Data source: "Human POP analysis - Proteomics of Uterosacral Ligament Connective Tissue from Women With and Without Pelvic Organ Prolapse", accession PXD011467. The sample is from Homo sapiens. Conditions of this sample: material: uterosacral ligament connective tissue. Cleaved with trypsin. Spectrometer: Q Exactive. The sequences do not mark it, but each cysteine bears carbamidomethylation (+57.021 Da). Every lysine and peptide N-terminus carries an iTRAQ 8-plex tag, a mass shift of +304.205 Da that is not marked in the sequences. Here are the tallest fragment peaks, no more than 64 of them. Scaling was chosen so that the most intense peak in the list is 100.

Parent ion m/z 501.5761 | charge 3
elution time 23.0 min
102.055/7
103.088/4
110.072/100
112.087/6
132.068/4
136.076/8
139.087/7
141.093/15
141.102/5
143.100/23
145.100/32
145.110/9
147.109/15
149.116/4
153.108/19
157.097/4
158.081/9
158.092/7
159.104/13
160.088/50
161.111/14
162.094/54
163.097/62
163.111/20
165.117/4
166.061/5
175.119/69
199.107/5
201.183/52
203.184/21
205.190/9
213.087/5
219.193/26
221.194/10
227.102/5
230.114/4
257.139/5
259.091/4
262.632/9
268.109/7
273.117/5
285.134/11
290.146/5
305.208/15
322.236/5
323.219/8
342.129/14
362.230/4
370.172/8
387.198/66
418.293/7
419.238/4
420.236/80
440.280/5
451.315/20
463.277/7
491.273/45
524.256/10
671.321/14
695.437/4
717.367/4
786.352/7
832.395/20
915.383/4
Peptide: DAPQ[+0.9840]DFHPDR
Probability: 98%
Competing matches: none found
PTMs: deamidation on Q4
Chemical formula: C58[13C]7H95N18[15N]O22
Precursor error: -2.6 ppm
Backbone bonds with an ion: 9 of 9
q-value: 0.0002
Neutral mass: 1501.706 Da
Peak assignments: 110.072 immonium H, 420.236 b1, 175.119 y1, 387.198 y3, 491.273 b2, 832.395 b5, 671.321 y5, 342.129 int(PQ[+0.9840]D), 285.134 int(FH), 524.256 y4, 262.632 y4^2, 370.172 y3-NH3, 786.352 y6, 463.277 a2, 158.092 y1-NH3, 112.087 immonium R-NH3, 213.087 int(PD), 199.107 int(PQ[+0.9840]-CO), 227.102 int(PQ[+0.9840]), 273.117 y2-NH3, 257.139 int(FH-CO), 290.146 y2, 717.367 b4, 915.383 y7